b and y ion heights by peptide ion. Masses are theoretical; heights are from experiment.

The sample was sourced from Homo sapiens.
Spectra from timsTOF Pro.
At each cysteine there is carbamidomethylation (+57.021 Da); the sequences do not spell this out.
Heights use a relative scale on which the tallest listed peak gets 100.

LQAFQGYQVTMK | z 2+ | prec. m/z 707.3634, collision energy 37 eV
278.15	84	y2
313.19	71	b3
478.27	65	y4
606.33	89	y5
826.41	42	y7
954.47	69	y8
1101.54	69	y9
1172.58	100	y10

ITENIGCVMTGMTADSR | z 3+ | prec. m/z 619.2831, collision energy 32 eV
262.15	70	y2
458.22	100	b4
549.26	68	y5
571.31	87	b5
628.33	38	b6
680.30	34	y6
737.32	97	y7
788.36	43	b7
821.36	13	y15++
838.37	79	y8
887.43	35	b8
969.41	66	y9
1068.48	57	y10

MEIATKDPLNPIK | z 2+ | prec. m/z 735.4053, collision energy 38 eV
261.09	39	b2
357.25	35	y3
374.17	31	b3
445.21	52	b4
471.29	77	y4
546.26	32	b5
674.35	25	b6
681.43	100	y6
789.38	33	b7
796.46	32	y7
886.43	49	b8
924.55	13	y8
999.52	8	b9
1025.60	15	y9
1096.64	67	y10
1113.56	19	b10
1209.72	44	y11

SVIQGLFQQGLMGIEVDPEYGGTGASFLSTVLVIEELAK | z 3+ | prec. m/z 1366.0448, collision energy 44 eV
300.19	83	b3
745.42	65	b7
873.48	51	b8
1013.62	100	y9
1141.10	85	y22++